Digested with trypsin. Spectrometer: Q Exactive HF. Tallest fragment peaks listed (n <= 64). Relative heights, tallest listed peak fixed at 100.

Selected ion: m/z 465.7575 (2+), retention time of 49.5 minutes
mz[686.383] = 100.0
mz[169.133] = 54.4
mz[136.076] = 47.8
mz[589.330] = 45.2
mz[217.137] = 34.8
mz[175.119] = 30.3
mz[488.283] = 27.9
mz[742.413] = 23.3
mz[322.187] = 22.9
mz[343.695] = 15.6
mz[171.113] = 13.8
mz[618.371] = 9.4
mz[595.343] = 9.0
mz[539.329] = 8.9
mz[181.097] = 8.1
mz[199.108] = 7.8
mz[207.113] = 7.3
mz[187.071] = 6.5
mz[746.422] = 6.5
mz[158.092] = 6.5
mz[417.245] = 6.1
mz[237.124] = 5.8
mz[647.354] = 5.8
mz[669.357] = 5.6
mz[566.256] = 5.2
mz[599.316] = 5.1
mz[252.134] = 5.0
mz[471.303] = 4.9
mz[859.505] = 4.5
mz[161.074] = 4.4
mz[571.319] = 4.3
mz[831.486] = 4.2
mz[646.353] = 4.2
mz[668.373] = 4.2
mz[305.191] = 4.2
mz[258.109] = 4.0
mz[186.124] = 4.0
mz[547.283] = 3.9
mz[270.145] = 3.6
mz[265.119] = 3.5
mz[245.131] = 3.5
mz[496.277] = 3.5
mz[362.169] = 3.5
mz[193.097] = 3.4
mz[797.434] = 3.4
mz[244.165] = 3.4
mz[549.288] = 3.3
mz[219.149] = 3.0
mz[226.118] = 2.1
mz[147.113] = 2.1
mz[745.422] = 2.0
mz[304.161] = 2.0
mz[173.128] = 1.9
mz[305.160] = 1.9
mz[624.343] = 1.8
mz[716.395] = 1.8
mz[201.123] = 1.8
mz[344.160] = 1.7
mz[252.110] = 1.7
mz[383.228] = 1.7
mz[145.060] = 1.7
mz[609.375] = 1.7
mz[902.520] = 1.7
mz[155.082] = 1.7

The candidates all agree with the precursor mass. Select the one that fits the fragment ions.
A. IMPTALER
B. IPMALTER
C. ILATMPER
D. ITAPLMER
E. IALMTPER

A
Ion types: b and y; matched: 8 for A, 3 for B, 2 for C, 3 for D and 2 for E.

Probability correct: 99%
Marked peaks: 686.383 -> y6, 589.330 -> y5, 217.137 -> a2, 175.119 -> y1, 488.283 -> y4, 343.695 -> y6^2, 171.113 -> internal-PT-28, 181.097 -> internal-PT-18, 199.108 -> internal-PT, 158.092 -> y1-17, 417.245 -> y3, 669.357 -> y6-17, 252.134 -> internal-PTA-18, 571.319 -> y5-18, 668.373 -> y6-18, 270.145 -> internal-PTA, 245.131 -> b2, 304.161 -> y2, 383.228 -> internal-PTAL